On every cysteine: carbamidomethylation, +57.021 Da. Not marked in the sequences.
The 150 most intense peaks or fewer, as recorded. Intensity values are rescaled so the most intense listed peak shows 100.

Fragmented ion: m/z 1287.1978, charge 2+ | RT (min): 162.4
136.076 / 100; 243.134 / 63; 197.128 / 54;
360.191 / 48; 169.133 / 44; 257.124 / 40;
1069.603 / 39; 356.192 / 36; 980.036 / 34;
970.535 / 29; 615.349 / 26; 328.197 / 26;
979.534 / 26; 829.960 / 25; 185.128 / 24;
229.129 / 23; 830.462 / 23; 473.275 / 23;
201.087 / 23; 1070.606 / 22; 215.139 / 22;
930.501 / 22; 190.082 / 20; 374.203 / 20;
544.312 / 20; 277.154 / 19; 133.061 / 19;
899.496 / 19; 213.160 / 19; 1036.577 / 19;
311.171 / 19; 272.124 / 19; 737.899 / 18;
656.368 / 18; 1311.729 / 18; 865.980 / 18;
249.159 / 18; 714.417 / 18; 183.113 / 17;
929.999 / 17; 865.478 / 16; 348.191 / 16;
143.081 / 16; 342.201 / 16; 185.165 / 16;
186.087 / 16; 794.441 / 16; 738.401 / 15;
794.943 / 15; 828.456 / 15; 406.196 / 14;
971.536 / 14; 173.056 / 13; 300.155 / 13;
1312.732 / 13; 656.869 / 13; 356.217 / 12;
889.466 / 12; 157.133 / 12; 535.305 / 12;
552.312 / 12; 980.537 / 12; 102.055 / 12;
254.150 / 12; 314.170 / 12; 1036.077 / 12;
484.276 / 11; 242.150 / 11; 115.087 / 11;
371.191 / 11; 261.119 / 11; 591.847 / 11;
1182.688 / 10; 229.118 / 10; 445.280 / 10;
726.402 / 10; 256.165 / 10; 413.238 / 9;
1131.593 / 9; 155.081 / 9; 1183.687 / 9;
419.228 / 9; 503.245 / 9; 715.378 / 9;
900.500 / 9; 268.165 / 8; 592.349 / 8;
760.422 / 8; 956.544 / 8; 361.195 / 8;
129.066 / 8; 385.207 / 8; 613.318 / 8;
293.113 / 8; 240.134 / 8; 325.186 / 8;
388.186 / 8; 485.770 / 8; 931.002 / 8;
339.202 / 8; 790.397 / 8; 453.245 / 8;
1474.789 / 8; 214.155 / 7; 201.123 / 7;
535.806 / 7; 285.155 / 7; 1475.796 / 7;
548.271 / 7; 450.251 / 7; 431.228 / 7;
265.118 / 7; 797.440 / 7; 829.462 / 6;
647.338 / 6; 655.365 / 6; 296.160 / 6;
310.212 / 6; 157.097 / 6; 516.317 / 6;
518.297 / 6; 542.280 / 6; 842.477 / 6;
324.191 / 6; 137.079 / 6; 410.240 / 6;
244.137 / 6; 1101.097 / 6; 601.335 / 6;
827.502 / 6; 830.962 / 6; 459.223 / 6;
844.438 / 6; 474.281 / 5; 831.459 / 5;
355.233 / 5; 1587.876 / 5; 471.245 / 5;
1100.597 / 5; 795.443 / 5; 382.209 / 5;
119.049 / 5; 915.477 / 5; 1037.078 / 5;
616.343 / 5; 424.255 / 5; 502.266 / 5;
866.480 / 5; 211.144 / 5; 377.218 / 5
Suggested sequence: VGAGAPVYLAAVLEYLAAEVLELAGN
Conf.: 99%
Alternative assignments: none in contention
Elemental formula: C119H189N27O36
Theoretical neutral mass: 2572.3789 Da
Explained intensity: 46%
Bond coverage: 21 of 25
Precursor neutral mass: 2572.381 Da
Order taken from the database: V1-G2, A3-G4, E19-L21
Peaks accounted for: imm E = 102.055, y1 = 133.061, imm Y = 136.076, imm Y+i = 137.079, b2 = 157.097, y2-NH3 = 173.056, GAG internal = 186.087, y2 = 190.082, AAV internal = 242.150, LAA internal = 256.165, GAGA internal = 257.124, y3 = 261.119, APV internal = 268.165, AAE internal = 272.124, b4 = 285.155, ELA-H2O internal = 296.160, AEV internal = 300.155, ELA internal = 314.170, VLE-H2O internal = 324.191, GAPV internal = 325.186, a5 = 328.197, VLE internal = 342.201, YLA internal = 348.191, LAAV internal = 355.233, b5 = 356.192, LEL internal = 356.217, PVY internal = 360.191, PVY internal+i = 361.195, AAEV internal = 371.191, y4 = 374.203, LAAE internal = 385.207, LEY-H2O internal = 388.186, LEY internal = 406.196, AVLE internal = 413.238, YLAA internal = 419.228, APVY internal = 431.228, b6 = 453.245, EVLE internal = 471.245, PVYL internal = 473.275, PVYL internal+i = 474.281, y5 = 503.245, PVYLA internal = 544.312, b7 = 552.312, PVYLAA internal = 615.349, b8 = 715.378, b9 = 828.456, b9+i = 829.462, y8 = 844.438, b10 = 899.496, b10+i = 900.500, y9 = 915.477, b11 = 970.535, b11+i = 971.536, b12 = 1069.603, b12+i = 1070.606, b13 = 1182.688, b13+i = 1183.687, b14 = 1311.729, b14+i = 1312.732, b15 = 1474.789, b15+i = 1475.796, b16 = 1587.876

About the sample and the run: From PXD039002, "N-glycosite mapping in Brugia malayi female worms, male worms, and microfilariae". The sample comes from Brugia malayi. Recorded for this sample: material: microfilariae; time: microfilariae; treatment: PNGase F deglycosylation in 18O water; extract: total tryptic peptides (no enrichment). enzyme=trypsin. Recorded with HCD fragmentation (instrument: Q Exactive).